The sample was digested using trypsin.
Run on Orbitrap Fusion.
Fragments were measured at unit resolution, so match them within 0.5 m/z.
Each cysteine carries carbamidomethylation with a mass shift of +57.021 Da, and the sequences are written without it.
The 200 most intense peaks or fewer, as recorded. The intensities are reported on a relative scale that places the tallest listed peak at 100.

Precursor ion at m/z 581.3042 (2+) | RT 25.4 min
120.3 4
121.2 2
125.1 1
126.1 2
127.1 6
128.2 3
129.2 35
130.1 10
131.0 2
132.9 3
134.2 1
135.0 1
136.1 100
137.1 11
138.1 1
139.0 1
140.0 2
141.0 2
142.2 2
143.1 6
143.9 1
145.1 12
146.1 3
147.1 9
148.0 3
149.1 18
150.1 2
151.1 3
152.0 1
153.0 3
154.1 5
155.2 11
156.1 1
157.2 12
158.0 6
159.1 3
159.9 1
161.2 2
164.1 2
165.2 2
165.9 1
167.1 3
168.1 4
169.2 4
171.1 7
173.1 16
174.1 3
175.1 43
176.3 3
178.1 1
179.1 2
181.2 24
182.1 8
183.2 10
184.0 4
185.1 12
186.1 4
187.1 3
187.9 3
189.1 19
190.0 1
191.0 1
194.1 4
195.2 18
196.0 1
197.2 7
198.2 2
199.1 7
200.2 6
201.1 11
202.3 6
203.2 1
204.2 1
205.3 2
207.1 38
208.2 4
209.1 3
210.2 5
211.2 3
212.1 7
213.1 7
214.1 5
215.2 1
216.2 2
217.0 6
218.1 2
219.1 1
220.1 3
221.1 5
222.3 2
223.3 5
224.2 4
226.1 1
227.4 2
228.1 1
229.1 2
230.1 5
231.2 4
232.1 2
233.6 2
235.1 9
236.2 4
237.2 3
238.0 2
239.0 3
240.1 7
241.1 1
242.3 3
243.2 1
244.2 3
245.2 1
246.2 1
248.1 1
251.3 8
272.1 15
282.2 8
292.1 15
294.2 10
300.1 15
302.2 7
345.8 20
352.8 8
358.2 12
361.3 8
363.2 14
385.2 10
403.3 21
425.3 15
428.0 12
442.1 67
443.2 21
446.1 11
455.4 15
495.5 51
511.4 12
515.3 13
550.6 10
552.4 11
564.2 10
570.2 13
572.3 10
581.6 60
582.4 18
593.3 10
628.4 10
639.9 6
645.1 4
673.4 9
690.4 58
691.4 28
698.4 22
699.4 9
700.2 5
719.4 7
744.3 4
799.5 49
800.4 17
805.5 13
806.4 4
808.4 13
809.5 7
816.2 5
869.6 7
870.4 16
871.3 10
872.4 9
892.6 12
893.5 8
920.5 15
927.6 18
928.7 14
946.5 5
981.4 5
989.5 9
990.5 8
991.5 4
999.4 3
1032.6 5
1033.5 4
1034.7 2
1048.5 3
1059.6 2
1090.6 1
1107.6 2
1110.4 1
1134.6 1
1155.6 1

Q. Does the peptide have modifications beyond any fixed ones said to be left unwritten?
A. No, none to report.

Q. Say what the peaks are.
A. y1+ +R 175.1, y2+ +P 272.1, y3+ +L 385.2, y5+ +AH 593.3, y6+ +P 690.4, y6++ 345.8, y7+ +D 805.5, y7++ 403.3, y8+ +S 892.6, y9+ +P 989.5, y9++ 495.5, b2+ +AT 173.1, y1-H2O+ 157.2, y6-NH3+ 673.4, b2-H2O+ 155.2, a2+ 145.1, a3+ 242.3, precursor-H2O++ 572.3, y6+ isotope 691.4, y7+ isotope 806.4, y8+ isotope 893.5

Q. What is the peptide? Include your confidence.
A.
#1 ATPSDPAHLPR	99%

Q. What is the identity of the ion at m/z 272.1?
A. It is y2+ at m/z 272.1: the last 2 residues (PR), charge 1+.